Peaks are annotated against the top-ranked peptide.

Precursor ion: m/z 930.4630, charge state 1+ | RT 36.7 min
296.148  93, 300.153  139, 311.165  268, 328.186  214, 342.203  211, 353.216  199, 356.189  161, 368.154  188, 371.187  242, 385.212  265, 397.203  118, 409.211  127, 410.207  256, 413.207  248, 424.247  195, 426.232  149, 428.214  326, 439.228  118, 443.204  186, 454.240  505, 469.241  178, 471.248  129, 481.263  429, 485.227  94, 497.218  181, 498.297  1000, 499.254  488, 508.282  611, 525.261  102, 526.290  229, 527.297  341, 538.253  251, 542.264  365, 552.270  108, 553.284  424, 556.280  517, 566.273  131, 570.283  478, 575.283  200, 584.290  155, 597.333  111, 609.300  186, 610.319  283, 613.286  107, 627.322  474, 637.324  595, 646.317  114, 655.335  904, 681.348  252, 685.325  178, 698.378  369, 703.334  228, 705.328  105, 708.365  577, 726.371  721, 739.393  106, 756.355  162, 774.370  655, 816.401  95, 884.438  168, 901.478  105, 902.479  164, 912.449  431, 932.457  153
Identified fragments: 300.153 GLE internal; 356.189 b5; 371.187 AGLE internal; 385.212 a6; 413.207 b6; 498.297 a7; 508.282 b7-H2O; 526.290 b7; 637.324 b8-H2O; 646.317 y6; 655.335 b8; 685.325 y7-H2O; 698.378 a9; 703.334 y7; 708.365 b9-H2O; 726.371 b9; 756.355 y8-H2O; 774.370 y8; 912.449 p-H2O
Best candidate: GVAGAGLEAW
Est. probability: 0.99
Not ruled out: n/a
Modified residues: none | Matched intensity: 44% | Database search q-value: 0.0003 | Source protein: Taurine up-regulated 1 protein (TUG1, A0A6I8PU40) | Protein's organism: Homo sapiens | Precursor neutral mass: 929.456 Da | Order not fixed by the main ion series: G1-V2

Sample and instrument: The material is from Homo sapiens. Sample details: material: pleural effusion cells; clinical group: epithelioid malignant pleural mesothelioma; extract: HLA class I peptides (W6/32 immunoprecipitation). Keep in mind that nobody digested this sample with a protease before measuring it. Measured on Bruker Daltonics timsTOF series.